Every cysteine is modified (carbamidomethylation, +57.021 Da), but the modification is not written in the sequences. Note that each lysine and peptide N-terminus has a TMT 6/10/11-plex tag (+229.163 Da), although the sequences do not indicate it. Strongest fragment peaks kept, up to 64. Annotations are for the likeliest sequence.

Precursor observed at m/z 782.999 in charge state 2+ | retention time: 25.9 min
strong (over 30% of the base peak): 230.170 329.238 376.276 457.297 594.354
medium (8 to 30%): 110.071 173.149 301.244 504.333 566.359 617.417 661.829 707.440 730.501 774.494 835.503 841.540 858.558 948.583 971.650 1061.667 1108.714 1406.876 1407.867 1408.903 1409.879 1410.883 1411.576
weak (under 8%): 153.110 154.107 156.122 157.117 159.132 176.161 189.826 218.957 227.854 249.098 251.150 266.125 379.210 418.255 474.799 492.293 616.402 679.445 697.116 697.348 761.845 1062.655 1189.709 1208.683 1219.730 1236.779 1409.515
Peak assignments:
376.276 y1+
504.333 y2+
617.417 y3+
730.501 y4+
858.558 y5+
971.650 y6+
1108.714 y7+
1236.779 y8+
329.238 b1+
457.297 b2+
594.354 b3+
707.440 b4+
835.503 b5+
418.255 b5++
948.583 b6+
474.799 b6++
1061.667 b7+
1189.709 b8+
841.540 y5-NH3+
1219.730 y8-NH3+
301.244 a1+
566.359 a3+
679.445 a4+
774.494 p-NH3++
251.150 internal-HI
266.125 internal-QH
379.210 internal-QHI
492.293 internal-HIQL
110.071 immonium H
230.170 tag ion
Best candidate: VQHIQLLQK (confident)
Mods: only the fixed ones; Intensity explained: 76%; Bond coverage: 8 of 8; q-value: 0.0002; Order not shown by the fragments: none

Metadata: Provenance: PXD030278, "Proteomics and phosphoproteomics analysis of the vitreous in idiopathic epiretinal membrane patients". In terms of species, the sample is from Homo sapiens. The digest was prepared with trypsin. MS instrument: Orbitrap Exploris 480 | fragmentation: HCD.